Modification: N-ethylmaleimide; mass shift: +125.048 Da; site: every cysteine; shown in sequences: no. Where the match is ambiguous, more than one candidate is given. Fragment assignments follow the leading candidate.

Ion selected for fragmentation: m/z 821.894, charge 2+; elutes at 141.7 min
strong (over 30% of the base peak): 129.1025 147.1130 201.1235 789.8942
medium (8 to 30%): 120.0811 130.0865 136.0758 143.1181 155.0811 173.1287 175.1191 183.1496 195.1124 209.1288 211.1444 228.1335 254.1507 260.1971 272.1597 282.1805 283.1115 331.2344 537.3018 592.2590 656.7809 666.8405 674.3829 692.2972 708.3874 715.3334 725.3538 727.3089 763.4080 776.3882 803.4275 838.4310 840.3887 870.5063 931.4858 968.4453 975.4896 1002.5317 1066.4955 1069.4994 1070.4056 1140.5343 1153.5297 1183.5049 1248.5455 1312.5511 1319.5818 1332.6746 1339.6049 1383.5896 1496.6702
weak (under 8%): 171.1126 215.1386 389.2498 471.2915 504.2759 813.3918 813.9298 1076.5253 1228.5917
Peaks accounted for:
- 147.1130: y1
- 260.1971: y2
- 331.2344: y3
- 1332.6746: y11
- 666.8405: y11^2
- 1183.5049: b9
- 592.2590: b9^2
- 1312.5511: b10
- 656.7809: b10^2
- 1383.5896: b11
- 692.2972: b11^2
- 1496.6702: b12
- 129.1025: y1-18
- 130.0865: y1-17
- 1248.5455: b10-64
- 1319.5818: b11-64
- 283.1115: a2
- 789.8942: prec-64^2
- 120.0811: imm. F
- 136.0758: imm. Y
ID: M(ox)YPDRDEFLEALK 99%
PTMs: oxidation on M1; Chemical formula: C73H111N17O24S; Theoretical neutral mass: 1641.7709 Da; Bond coverage: 5 of 12; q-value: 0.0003; Protein match: Eukaryotic translation initiation factor 3 subunit A (eIF3a, Q9VN25); Residues: 756-768; Taxon: Drosophila melanogaster

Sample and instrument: Organism: Drosophila melanogaster. Conditions of this sample: strain: S2R+; material: cells; genotype: control knockdown (lacZ dsRNA). Peptides were generated by digestion with trypsin. Fragmentation: HCD; instrument: Q Exactive Plus.